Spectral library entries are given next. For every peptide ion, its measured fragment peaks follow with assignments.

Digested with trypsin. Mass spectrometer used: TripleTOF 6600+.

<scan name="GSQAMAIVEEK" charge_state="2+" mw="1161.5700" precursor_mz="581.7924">
<x>142.108 147.114 171.111 173.061 173.089 200.109 200.140 200.185 201.135 273.119 276.161 344.159 385.163 405.206 447.214 458.177 470.204 475.196 500.768 504.264 572.795 575.299 617.348 641.377 659.311 688.390 714.852 754.364 757.871 758.356 759.434 814.357 814.435 819.428 890.461 934.436 934.514 971.377 971.446 1001.549</x>
<ab>248 248 248 124 124 248 745 124 248 497 248 621 497 248 248 248 248 373 248 745 248 248 248 248 248 994 248 248 992 621 248 124 257 999 497 124 124 124 124 248</ab>
<annotation>"" "y1" "" "" "" "" "" "" "" "b3" "" "b4" "" "y3" "" "b5-17" "" "b5" "y9-18^2" "y4" "precursor-18^2" "" "y5" "" "b7" "y6" "" "" "" "" "" "" "" "y7" "y8" "" "" "" "" ""</annotation>
</scan>
Confidence: 99%

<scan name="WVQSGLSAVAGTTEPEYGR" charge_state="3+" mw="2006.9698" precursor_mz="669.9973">
<x>120.080 129.102 159.095 171.150 229.128 233.167 258.160 261.159 286.156 395.198 397.204 406.209 489.275 621.303 643.603 658.326 698.331 735.399 736.415 750.343 791.730 792.073 792.417 811.399 813.414 825.422 829.418 850.444 851.397 910.472 928.485 934.464 952.435 979.474 991.442 1009.448 1010.467 1062.484 1078.542 1080.506</x>
<ab>151 126 101 201 126 429 227 203 116 126 126 126 101 999 101 126 101 201 101 352 134 226 151 176 127 101 202 176 327 201 178 101 178 401 201 351 201 277 528 253</ab>
<annotation>"" "" "" "" "" "" "a2" "" "b2" "y3" "" "" "" "y5" "" "" "" "" "" "y6" "" "" "" "b8-18" "" "" "b8" "" "y7" "b9-18" "b9" "" "y8" "" "y9-18" "y9" "" "y10-18" "" "y10"</annotation>
</scan>
Confidence: 99%